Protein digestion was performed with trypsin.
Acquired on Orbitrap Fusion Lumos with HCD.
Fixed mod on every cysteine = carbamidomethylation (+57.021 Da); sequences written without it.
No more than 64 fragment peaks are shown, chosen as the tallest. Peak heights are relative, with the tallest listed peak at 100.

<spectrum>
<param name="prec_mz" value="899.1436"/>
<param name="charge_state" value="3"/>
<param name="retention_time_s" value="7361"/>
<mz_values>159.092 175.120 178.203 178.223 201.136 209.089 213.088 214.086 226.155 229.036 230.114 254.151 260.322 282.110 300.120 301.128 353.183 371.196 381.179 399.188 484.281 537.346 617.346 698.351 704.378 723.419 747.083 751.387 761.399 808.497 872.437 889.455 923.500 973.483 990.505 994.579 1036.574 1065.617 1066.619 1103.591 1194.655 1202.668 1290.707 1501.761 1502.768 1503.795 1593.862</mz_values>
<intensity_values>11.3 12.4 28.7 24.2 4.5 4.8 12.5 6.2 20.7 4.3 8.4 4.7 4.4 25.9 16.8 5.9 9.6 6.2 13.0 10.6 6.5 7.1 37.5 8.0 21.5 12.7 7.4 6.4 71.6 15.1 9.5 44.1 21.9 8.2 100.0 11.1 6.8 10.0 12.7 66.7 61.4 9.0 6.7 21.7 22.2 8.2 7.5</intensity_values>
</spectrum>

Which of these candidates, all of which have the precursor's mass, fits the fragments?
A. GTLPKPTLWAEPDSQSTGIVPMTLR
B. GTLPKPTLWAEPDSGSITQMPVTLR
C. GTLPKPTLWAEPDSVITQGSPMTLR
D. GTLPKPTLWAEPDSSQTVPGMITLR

Best fit: C
Ion types: b and y; matched: 10 for A, 9 for B, 14 for C and 8 for D.

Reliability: firm
Marked peaks:
  159.09 immonium W
  175.12 y1
  213.09 int. PD
  226.16 int. PK
  230.11 int. TQ
  254.15 b3-H2O
  282.11 int. PDS-H2O
  300.12 int. PDS
  399.19 int. PDSV
  617.35 y5
  698.35 int. PTLWAE
  704.38 y6
  723.42 int. PKPTLW
  751.39 y14++
  761.40 y7
  808.50 b8
  872.44 y8-NH3
  889.46 y8
  973.48 y9-NH3
  990.51 y9
  994.58 b9
  1065.62 b10
  1066.62 b10 M+1
  1103.59 y10
  1194.66 b11
  1202.67 y11
  1501.76 y14
  1502.77 y14 M+1